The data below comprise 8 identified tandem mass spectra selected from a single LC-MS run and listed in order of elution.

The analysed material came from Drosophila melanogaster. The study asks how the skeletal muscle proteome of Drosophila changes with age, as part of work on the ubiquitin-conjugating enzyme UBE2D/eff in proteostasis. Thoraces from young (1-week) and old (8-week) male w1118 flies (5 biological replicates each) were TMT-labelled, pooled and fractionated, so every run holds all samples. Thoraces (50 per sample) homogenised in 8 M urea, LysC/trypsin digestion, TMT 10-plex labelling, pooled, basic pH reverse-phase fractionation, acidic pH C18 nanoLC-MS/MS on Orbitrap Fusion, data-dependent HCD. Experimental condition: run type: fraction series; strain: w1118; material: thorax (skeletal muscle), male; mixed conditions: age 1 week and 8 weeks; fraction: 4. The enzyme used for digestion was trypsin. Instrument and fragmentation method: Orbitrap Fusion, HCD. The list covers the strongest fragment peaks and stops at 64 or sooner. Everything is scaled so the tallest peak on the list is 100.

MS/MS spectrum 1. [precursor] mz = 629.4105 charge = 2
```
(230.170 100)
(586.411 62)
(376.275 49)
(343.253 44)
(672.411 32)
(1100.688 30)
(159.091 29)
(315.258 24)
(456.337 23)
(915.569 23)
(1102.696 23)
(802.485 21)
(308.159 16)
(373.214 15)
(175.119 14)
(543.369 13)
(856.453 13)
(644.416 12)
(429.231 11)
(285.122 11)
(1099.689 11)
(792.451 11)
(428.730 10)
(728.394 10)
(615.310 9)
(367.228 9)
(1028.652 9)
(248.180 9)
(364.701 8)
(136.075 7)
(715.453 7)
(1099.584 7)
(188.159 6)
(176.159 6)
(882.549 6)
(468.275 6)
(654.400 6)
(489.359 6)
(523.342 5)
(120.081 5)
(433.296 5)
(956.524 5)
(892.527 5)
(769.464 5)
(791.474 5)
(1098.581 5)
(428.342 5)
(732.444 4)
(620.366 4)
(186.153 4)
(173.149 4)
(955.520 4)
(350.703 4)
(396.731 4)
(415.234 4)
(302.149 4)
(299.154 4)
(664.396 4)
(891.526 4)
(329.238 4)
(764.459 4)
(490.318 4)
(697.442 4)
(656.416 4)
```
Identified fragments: 376.275 [y1 +K(tmt)]; 489.359 [y2 +L]; 586.411 [y3 +P]; 715.453 [y4 +E]; 802.485 [y5 +S]; 915.569 [y6 +L]; 343.253 [b1 +(tmt)-L]; 456.337 [b2 +L]; 543.369 [b3 +S]; 672.411 [b4 +E]; 769.464 [b5 +P]; 882.549 [b6 +L]; 697.442 [y4-H2O]; 654.400 [b4-H2O]; 315.258 [a1]; 428.342 [a2]; 644.416 [a4]; 230.170 [cleaved tag]
Interpretation: (tmt)-LLSEPLK(tmt)
Match probability: 99%
Molecular formula: C53[13C]8H106N10[15N]2O15 | Explained intensity: 54% | Bond coverage: 6 of 6 | From protein: Hat-trick, isoform D (htk, Q9VWP5) | Position in protein: 1795-1801 | Taxon: Drosophila melanogaster

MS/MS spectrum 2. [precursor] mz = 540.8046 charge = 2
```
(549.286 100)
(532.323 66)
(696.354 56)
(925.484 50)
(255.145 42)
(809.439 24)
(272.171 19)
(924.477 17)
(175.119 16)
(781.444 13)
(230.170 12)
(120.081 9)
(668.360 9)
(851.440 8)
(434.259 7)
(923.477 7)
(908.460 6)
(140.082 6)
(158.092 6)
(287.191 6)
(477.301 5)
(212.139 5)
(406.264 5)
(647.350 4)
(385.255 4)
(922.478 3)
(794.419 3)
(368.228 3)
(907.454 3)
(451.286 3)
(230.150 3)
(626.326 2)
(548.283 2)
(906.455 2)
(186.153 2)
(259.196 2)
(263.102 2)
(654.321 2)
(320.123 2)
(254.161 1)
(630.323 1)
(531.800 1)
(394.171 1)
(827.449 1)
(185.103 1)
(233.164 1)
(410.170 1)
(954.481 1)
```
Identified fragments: 175.119 [y1 +R]; 272.171 [y2 +P]; 385.255 [y3 +L]; 532.323 [y4 +F]; 647.350 [y5 +D]; 794.419 [y6 +F]; 287.191 [b1 +(tmt)-G]; 434.259 [b2 +F]; 549.286 [b3 +D]; 696.354 [b4 +F]; 809.439 [b5 +L]; 158.092 [y1-NH3]; 254.161 [y2-H2O]; 255.145 [y2-NH3]; 368.228 [y3-NH3]; 630.323 [y5-NH3]; 259.196 [a1]; 406.264 [a2]; 668.360 [a4]; 781.444 [a5]; 531.800 [p-H2O 2+]; 263.102 [int FD]; 410.170 [int FDF]; 120.081 [immonium F]; 230.170 [cleaved tag]
Interpretation: (tmt)-GFDFLPR
Match probability: 99%
Molecular formula: C49[13C]4H78N11[15N]O12 | Explained intensity: 75% | Bond coverage: 6 of 6 | From protein: Phenoloxidase 2 (PPO2, Q9V521) | Position in protein: 463-469 | Taxon: Drosophila melanogaster

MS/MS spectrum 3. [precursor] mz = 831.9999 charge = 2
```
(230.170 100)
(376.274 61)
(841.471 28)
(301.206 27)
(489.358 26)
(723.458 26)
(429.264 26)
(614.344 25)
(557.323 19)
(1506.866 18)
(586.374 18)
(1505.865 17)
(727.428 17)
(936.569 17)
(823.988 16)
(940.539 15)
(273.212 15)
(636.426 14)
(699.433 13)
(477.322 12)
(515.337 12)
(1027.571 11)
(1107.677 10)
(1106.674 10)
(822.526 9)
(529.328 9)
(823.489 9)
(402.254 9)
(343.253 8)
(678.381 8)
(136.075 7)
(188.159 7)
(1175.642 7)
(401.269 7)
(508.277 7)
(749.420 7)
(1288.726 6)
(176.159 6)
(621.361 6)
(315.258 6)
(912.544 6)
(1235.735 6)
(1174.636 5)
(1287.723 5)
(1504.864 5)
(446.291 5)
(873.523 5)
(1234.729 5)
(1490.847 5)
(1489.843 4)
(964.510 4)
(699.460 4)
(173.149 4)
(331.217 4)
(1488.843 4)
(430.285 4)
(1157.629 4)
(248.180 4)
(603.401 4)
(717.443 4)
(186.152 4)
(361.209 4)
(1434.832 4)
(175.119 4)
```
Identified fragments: 376.274 [y1 +K(tmt)]; 489.358 [y2 +L]; 636.426 [y3 +F]; 723.458 [y4 +S]; 822.526 [y5 +V]; 936.569 [y6 +N]; 1106.674 [y8 +GI]; 1234.729 [y9 +Q]; 301.206 [b1 +(tmt)-A]; 429.264 [b2 +Q]; 557.323 [b3 +Q]; 614.344 [b4 +G]; 727.428 [b5 +I]; 841.471 [b6 +N]; 940.539 [b7 +V]; 1027.571 [b8 +S]; 1174.636 [b9 +F]; 1287.723 [b10 +L]; 273.212 [a1]; 401.269 [a2]; 529.328 [a3]; 699.433 [a5]; 912.544 [a7]; 823.489 [p-NH3 2+]; 230.170 [cleaved tag]; 823.988 [p-NH3 2+ isotope]; 1107.677 [y8 isotope]; 1175.642 [b9 isotope]; 1235.735 [y9 isotope]; 1288.726 [b10 isotope]
Interpretation: (tmt)-AQQGINVSFLK(tmt)
Match probability: 99%
Molecular formula: C70[13C]8H129N17[15N]2O20 | Explained intensity: 71% | Bond coverage: 10 of 10 | From protein: Probable cytochrome P450 311a1 (Cyp311a1, Q9VYQ7) | Position in protein: 472-482 | Taxon: Drosophila melanogaster

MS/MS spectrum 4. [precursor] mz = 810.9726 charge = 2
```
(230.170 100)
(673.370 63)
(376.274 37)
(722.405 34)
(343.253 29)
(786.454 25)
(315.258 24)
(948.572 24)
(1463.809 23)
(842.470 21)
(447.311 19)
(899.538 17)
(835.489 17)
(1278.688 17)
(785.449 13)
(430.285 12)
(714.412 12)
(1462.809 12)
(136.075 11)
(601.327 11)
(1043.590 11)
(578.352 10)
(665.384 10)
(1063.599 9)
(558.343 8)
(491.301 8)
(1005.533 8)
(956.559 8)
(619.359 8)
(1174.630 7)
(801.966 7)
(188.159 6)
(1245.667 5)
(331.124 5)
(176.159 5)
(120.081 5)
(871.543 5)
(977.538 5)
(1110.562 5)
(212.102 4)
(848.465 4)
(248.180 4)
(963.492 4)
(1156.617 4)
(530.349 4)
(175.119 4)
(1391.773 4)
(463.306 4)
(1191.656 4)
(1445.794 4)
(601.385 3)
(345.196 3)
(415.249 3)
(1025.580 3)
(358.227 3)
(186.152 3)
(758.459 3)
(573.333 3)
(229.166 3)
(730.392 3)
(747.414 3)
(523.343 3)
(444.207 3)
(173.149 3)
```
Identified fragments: 376.274 [y1 +K(tmt)]; 447.311 [y2 +A]; 578.352 [y3 +M]; 665.384 [y4 +S]; 722.405 [y5 +G]; 835.489 [y6 +L]; 948.572 [y7 +L]; 1063.599 [y8 +D]; 1191.656 [y9 +Q]; 1278.688 [y10 +S]; 343.253 [b1 +(tmt)-I]; 430.285 [b2 +S]; 558.343 [b3 +Q]; 673.370 [b4 +D]; 786.454 [b5 +L]; 899.538 [b6 +L]; 956.559 [b7 +G]; 1043.590 [b8 +S]; 1174.630 [b9 +M]; 1245.667 [b10 +A]; 1025.580 [b8-H2O]; 1156.617 [b9-H2O]; 315.258 [a1]; 530.349 [a3]; 758.459 [a5]; 871.543 [a6]; 801.966 [p-H2O 2+]; 331.124 [int SQD]; 444.207 [int SQDL]; 230.170 [cleaved tag]
Interpretation: (tmt)-ISQDLLGSMAK(tmt)
Match probability: 99%
Molecular formula: C65[13C]8H127N15[15N]2O21S | Explained intensity: 71% | Bond coverage: 10 of 10 | From protein: G protein-coupled receptor kinase 1 (Gprk1, P32865) | Position in protein: 658-668 | Taxon: Drosophila melanogaster

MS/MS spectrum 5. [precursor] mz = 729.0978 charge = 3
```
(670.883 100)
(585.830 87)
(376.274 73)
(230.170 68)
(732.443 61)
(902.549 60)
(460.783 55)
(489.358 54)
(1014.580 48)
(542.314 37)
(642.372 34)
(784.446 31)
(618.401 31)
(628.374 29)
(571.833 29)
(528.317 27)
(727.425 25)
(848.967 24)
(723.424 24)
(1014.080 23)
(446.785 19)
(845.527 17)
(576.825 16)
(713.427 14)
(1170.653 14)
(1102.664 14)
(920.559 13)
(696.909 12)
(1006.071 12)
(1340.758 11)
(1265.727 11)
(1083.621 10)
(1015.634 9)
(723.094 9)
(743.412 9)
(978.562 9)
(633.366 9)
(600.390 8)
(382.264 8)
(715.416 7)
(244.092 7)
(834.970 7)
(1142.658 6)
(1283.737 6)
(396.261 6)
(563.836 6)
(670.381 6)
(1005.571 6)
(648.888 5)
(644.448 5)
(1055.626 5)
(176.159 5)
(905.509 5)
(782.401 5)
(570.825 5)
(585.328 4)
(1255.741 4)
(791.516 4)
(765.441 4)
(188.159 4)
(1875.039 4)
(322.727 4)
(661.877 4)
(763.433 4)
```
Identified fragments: 376.274 [y1 +K(tmt)]; 489.358 [y2 +L]; 618.401 [y3 +E]; 732.443 [y4 +N]; 845.527 [y5 +L]; 902.549 [y6 +G]; 1015.634 [y7 +L]; 1102.664 [y8 +S]; 1265.727 [y9 +Y]; 633.366 [y9 2+]; 644.448 [b2 +(tmt)-GK(tmt)]; 322.727 [b2 2+]; 791.516 [b3 +F]; 396.261 [b3 2+]; 920.559 [b4 +E]; 460.783 [b4 2+]; 1083.621 [b5 +Y]; 542.314 [b5 2+]; 1170.653 [b6 +S]; 585.830 [b6 2+]; 1283.737 [b7 +L]; 642.372 [b7 2+]; 1340.758 [b8 +G]; 670.883 [b8 2+]; 727.425 [b9 2+ +L]; 784.446 [b10 2+ +N]; 848.967 [b11 2+ +E]; 905.509 [b12 2+ +L]; 600.390 [y3-H2O]; 715.416 [y4-NH3]; 576.825 [b6-H2O 2+]; 661.877 [b8-H2O 2+]; 1055.626 [a5]; 1142.658 [a6]; 1255.741 [a7]; 723.094 [p-H2O 3+]; 723.424 [p-NH3 3+]; 244.092 [int NE]; 230.170 [cleaved tag]
Interpretation: (tmt)-GK(tmt)FEYSLGLNELK(tmt)
Match probability: 99%
Molecular formula: C93[13C]12H168N19[15N]3O27 | Explained intensity: 76% | Bond coverage: 11 of 12 | From protein: MIP17260p (Prip, D3DMU9) | Position in protein: 2-14 | Taxon: Drosophila melanogaster

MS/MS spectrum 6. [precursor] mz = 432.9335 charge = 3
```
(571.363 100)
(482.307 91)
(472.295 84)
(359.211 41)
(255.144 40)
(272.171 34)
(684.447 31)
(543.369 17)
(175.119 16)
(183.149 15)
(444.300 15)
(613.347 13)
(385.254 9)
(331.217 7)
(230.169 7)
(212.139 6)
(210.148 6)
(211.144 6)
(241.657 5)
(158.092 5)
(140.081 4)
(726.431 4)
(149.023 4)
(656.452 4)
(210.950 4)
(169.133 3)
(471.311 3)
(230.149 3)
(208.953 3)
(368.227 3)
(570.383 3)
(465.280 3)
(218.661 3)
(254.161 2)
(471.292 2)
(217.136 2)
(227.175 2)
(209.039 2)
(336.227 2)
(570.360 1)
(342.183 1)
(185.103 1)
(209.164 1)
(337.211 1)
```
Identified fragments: 175.119 [y1 +R]; 272.171 [y2 +P]; 385.254 [y3 +L]; 482.307 [y4 +P]; 241.657 [y4 2+]; 613.347 [y5 +M]; 726.431 [y6 +L]; 359.211 [b1 +(tmt)-E]; 472.295 [b2 +L]; 571.363 [b3 +V]; 684.447 [b4 +L]; 158.092 [y1-NH3]; 254.161 [y2-H2O]; 255.144 [y2-NH3]; 368.227 [y3-NH3]; 465.280 [y4-NH3]; 331.217 [a1]; 444.300 [a2]; 543.369 [a3]; 656.452 [a4]; 183.149 [int PL-CO]; 211.144 [int PL]; 342.183 [int LMP]; 230.169 [cleaved tag]
Interpretation: (tmt)-ELVLMPLPR
Match probability: 99%
Molecular formula: C57[13C]4H106N13[15N]O14S | Explained intensity: 91% | Bond coverage: 8 of 8 | From protein: Terribly reduced optic lobes, isoform BD (trol, A0ACD4DAU3) | Position in protein: 3365-3373 | Taxon: Drosophila melanogaster

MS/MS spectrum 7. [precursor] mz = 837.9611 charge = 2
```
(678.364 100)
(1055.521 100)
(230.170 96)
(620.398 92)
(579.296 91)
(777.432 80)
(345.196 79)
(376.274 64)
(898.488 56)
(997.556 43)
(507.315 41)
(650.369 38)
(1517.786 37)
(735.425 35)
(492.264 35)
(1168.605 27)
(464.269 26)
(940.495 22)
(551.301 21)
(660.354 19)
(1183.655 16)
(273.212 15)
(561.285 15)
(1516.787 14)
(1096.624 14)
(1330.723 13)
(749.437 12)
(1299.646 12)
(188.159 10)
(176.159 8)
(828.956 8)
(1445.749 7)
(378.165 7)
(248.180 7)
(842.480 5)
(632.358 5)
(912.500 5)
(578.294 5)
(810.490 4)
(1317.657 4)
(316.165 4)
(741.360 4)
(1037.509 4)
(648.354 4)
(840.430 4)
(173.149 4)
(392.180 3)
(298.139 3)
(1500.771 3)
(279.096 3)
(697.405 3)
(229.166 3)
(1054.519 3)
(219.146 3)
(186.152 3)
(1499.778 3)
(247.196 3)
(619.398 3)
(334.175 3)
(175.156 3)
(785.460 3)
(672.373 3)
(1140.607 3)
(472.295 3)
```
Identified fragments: 376.274 [y1 +K(tmt)]; 507.315 [y2 +M]; 620.398 [y3 +L]; 735.425 [y4 +D]; 898.488 [y5 +Y]; 997.556 [y6 +V]; 1096.624 [y7 +V]; 1183.655 [y8 +S]; 1330.723 [y9 +F]; 345.196 [b1 +(tmt)-D]; 492.264 [b2 +F]; 579.296 [b3 +S]; 678.364 [b4 +V]; 777.432 [b5 +V]; 940.495 [b6 +Y]; 1055.521 [b7 +D]; 1168.605 [b8 +L]; 1299.646 [b9 +M]; 561.285 [b3-H2O]; 660.354 [b4-H2O]; 1037.509 [b7-H2O]; 464.269 [a2]; 551.301 [a3]; 650.369 [a4]; 749.437 [a5]; 912.500 [a6]; 1140.607 [a8]; 828.956 [p-H2O 2+]; 279.096 [int YD]; 316.165 [int FSV-H2O]; 334.175 [int FSV]; 378.165 [int VYD]; 392.180 [int YDL]; 230.170 [cleaved tag]
Interpretation: (tmt)-DFSVVYDLMK(tmt)
Match probability: 99%
Molecular formula: C72[13C]8H125N13[15N]2O21S | Explained intensity: 87% | Bond coverage: 9 of 9

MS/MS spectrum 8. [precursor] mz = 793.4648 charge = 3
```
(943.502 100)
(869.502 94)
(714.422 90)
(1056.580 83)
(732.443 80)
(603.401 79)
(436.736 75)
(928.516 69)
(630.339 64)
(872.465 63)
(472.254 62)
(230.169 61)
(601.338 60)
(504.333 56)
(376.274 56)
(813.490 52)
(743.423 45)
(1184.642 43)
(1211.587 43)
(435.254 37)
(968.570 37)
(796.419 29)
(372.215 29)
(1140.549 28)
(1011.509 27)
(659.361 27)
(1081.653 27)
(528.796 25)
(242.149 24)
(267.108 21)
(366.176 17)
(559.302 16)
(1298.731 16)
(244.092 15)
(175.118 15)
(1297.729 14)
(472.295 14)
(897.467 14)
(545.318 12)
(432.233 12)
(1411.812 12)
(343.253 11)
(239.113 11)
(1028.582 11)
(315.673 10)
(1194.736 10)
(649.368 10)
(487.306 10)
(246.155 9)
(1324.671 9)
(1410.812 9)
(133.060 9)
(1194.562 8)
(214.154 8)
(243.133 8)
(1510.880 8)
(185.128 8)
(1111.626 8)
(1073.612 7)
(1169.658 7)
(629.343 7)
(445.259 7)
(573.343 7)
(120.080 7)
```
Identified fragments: 376.274 [y1 +K(tmt)]; 504.333 [y2 +Q]; 603.401 [y3 +V]; 732.443 [y4 +E]; 869.502 [y5 +H]; 435.254 [y5 2+]; 968.570 [y6 +V]; 1081.653 [y7 +L]; 1194.736 [y8 +I]; 445.259 [b2 +(tmt)-NT]; 559.302 [b3 +N]; 630.339 [b4 +A]; 743.423 [b5 +L]; 872.465 [b6 +E]; 943.502 [b7 +A]; 1056.580 [b8 +L]; 1184.642 [b9 +Q]; 1297.729 [b10 +I]; 1410.812 [b11 +L]; 487.306 [y2-NH3]; 185.128 [int AL]; 214.154 [int LQ-CO]; 239.113 [int HE-CO]; 242.149 [int LQ]; 243.133 [int LE]; 267.108 [int HE]; 366.176 [int VHE]; 230.169 [cleaved tag]; 1298.731 [b10 isotope]; 1411.812 [b11 isotope]
Interpretation: (tmt)-NTNALEALQILVHEVQK(tmt)
Match probability: 99%
Molecular formula: C100[13C]8H182N26[15N]2O31 | Explained intensity: 57% | Bond coverage: 15 of 16
Another precursor seems to contribute: (tmt)-LEELVDQLAENTHNLWAR (3+), giving 175.118 [y1]; 246.155 [y2]; 432.233 [y3]; 472.295 [b2]; 545.318 [y4]; 601.338 [b3]; 659.361 [y5]; 714.422 [b4]; 796.419 [y6]; 813.490 [b5]; 897.467 [y7]; 928.516 [b6]; 1011.509 [y8]; 1140.549 [y9]; 1169.658 [b8]; 1211.587 [y10]; 1324.671 [y11]